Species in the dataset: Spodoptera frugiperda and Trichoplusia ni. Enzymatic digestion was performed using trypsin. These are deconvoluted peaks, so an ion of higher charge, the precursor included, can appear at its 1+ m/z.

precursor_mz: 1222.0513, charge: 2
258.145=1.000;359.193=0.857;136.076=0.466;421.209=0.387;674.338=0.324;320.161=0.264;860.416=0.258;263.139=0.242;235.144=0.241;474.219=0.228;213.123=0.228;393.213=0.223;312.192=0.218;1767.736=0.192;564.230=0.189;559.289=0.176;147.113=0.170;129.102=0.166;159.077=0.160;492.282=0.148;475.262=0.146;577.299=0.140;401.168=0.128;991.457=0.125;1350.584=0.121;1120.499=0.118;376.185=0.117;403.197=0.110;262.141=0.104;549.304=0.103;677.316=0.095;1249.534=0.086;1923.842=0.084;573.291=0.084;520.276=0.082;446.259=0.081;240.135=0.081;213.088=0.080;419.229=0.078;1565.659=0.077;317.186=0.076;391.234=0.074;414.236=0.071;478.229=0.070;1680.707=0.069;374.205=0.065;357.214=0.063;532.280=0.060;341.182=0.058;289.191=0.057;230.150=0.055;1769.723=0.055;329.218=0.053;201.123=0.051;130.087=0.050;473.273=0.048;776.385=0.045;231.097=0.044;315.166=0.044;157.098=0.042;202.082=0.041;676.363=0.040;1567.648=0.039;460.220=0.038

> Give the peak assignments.
129.102 = y1-H2O, 130.087 = y1-NH3, 136.076 = imm Y, 147.113 = y1, 157.098 = internal GV, 159.077 = b2, 201.123 = internal TV, 202.082 = internal SN, 213.088 = internal DP, 230.150 = a3, 231.097 = internal ET, 235.144 = internal VY-CO, 240.135 = b3-H2O, 258.145 = b3, 262.141 = y2, 263.139 = internal VY, 320.161 = internal GVY, 341.182 = y3-H2O, 359.193 = y3, 393.213 = a4, 403.197 = b4-H2O, 419.229 = internal GVYV, 421.209 = b4, 474.219 = y4, 492.282 = a5, 520.276 = b5, 549.304 = a6, 559.289 = b6-H2O, 573.291 = y5, 577.299 = b6, 674.338 = y6, 676.363 = b7, 860.416 = y7, 991.457 = y8, 1120.499 = y9, 1249.534 = y10, 1350.584 = y11, 1680.707 = y14, 1767.736 = y15, 1923.842 = y17

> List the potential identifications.
TGVYVGVSNSETEEMWTVDPDK, probability 99%